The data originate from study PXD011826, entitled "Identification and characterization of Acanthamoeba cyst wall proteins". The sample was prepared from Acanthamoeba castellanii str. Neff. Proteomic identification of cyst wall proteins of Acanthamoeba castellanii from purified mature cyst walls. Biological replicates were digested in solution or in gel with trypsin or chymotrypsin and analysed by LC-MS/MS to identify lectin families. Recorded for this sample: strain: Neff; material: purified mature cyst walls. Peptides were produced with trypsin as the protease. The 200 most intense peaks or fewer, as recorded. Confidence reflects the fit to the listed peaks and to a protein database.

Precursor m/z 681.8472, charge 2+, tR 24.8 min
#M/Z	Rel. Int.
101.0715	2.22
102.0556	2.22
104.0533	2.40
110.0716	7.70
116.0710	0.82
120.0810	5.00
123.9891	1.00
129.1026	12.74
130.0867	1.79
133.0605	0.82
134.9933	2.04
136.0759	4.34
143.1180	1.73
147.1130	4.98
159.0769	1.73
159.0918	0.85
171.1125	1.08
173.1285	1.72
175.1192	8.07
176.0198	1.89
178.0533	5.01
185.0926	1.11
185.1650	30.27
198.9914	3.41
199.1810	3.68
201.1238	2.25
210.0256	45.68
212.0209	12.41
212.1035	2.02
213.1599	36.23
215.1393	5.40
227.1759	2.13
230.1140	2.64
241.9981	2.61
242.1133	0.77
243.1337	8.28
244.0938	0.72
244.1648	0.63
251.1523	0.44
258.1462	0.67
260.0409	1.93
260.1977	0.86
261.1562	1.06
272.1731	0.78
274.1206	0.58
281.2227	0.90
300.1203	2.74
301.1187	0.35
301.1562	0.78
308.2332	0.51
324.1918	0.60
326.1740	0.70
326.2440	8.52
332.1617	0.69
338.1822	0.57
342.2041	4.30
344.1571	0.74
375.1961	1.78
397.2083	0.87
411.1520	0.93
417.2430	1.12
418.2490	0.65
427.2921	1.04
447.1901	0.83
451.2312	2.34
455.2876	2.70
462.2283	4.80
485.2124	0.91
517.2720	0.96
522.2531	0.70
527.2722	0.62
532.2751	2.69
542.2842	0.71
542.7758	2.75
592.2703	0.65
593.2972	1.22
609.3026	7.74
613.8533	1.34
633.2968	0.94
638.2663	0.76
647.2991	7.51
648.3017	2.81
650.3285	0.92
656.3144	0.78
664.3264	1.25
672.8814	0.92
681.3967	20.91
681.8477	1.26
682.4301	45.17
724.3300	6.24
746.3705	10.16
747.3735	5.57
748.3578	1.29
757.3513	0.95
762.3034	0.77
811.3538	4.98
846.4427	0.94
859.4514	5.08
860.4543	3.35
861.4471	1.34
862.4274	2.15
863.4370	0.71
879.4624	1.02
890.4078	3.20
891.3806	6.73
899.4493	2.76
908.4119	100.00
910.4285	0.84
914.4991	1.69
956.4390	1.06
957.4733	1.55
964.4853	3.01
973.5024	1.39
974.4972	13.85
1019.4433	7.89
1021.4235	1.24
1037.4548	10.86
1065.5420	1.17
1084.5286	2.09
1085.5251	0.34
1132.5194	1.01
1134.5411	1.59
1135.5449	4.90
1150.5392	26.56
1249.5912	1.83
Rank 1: IVLEPSDFSNNK
P(correct): 99%
Chemical formula: C60H95N15O21 | Explained intensity: 51% | Bond coverage: 10 of 11 | Protein: Clathrin heavy chain (ACA1_167070, L8H0U7) | Measured neutral mass: 1361.680 Da | Stretches of unproven order: I1-V2
Annotation: immonium E (102.06), immonium F (120.08), y_1-18 (129.10), y_1-17 (130.09), y_1 (147.11), int. PS (185.09), a_2 (185.17), b_2 (213.16), int. LE-28 (215.14), int. LE (243.13), y_2 (261.16), int. PSD (300.12), b_3-18 (308.23), int. VLE-18 (324.19), b_3 (326.24), int. VLE (342.20), y_3 (375.20), a_4 (427.29), int. PSDF (447.19), b_4 (455.29), y_4 (462.23), y_5-17 (592.27), y_5 (609.30), prec^2 (681.85), y_6 (724.33), y_7 (811.35), y_8-18 (890.41), y_8-17 (891.38), y_8 (908.41), y_9-18 (1019.44), y_9 (1037.45), b_10-18 (1084.53), b_10-18 M+1 (1085.53), y_10-18 (1132.52), y_10 (1150.54)